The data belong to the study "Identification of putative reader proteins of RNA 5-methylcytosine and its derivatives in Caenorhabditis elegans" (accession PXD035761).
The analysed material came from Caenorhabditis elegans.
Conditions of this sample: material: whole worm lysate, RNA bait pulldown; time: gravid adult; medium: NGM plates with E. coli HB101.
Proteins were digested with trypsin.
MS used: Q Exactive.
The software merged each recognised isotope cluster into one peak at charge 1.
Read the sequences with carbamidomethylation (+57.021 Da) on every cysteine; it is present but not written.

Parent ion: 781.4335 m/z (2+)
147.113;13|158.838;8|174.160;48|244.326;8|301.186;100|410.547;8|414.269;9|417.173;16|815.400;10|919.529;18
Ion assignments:
mz,ion
147.113,y1+
301.186,y3+
414.269,y4+
919.529,y8+
417.173,b4+
Assignment: SSQNLITQYLLPGK (confidence 90%)
Error: +0.8 ppm
Measured neutral mass: 1560.852 Da